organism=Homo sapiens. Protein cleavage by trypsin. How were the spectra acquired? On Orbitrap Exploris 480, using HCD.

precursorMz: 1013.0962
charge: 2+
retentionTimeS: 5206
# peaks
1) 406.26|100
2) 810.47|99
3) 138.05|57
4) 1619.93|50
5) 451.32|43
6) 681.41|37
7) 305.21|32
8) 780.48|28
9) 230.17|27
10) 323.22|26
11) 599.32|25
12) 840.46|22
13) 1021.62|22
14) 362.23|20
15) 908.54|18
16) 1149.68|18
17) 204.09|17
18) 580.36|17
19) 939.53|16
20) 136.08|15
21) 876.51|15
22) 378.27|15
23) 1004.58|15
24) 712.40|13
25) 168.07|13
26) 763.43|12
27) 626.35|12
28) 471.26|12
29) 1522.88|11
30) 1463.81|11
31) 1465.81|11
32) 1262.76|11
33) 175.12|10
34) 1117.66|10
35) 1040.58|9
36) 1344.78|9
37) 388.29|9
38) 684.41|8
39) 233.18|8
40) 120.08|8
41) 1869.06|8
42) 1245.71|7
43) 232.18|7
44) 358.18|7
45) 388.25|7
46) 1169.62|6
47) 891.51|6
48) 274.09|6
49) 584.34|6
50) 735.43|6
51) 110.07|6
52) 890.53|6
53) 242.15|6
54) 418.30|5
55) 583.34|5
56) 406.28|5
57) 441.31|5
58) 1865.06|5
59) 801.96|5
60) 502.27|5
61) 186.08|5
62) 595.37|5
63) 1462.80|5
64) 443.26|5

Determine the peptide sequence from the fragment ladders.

The precursor sits at m/z 1013.0962 with charge 2+, so the neutral mass is 2024.178 Da.

y series, read from the C-terminus, beginning at water plus a proton (19.018):
y1 451.32: +432.30 = K(+304.21)
y2 580.36: +129.04 = E
y3 681.41: +101.05 = T
y4 780.48: +99.07 = V
y5 908.54: +128.06 = Q
y6 1021.62: +113.08 = L/I
y7 1149.68: +128.06 = Q
y8 1262.76: +113.08 = L/I
y10 1522.88: +260.12 = a gap (could be L/I + M(+15.99), or P + Y, in either order)
y11 1619.93: +97.05 = P
What is left from the last y ion to MH+: 405.26 = T with the terminal +304.21

b ions, from the N-terminus, starting at a proton (1.007):
b1 406.26: +405.25 = T with the terminal +304.21
b? 763.43: +357.17 = a gap, not read here
b? 876.51: +113.08 = L/I
b? 1004.58: +128.07 = Q
b? 1117.66: +113.08 = L/I
b? 1245.71: +128.05 = Q
b? 1344.78: +99.07 = V
Difference between MH+ less water and the last b ion: 662.39 = a gap, not read here

That gives [TMTpro]-TP[260.12]LQLQVTEK[TMTpro]; these steps do not settle the rest. L stands for leucine or isoleucine, which have the same mass.

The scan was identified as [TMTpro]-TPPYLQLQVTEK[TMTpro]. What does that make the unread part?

PY accounts for the 260.12 gap (calc. 260.116).
The whole peptide comes to 2024.180 Da, against 2024.178 measured.

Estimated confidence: 0.99
Peak identities:
  136.08 imm(Y)
  242.15 int. LQ
  305.21 whole tag
  358.18 int. PPY
  378.27 a1+
  406.26 b1+
  451.32 y1+
  471.26 int. PPYL
  502.27 int. PYLQ
  580.36 y2+
  599.32 int. PPYLQ
  681.41 y3+
  712.40 int. PPYLQL
  735.43 a4+
  763.43 b4+
  780.48 y4+
  801.96 y11-NH3++
  810.47 y11++
  876.51 b5+
  890.53 y5-H2O+
  891.51 y5-NH3+
  908.54 y5+
  1004.58 b6+
  1021.62 y6+
  1117.66 b7+
  1149.68 y7+
  1245.71 b8+
  1262.76 y8+
  1344.78 b9+
  1522.88 y10+
  1619.93 y11+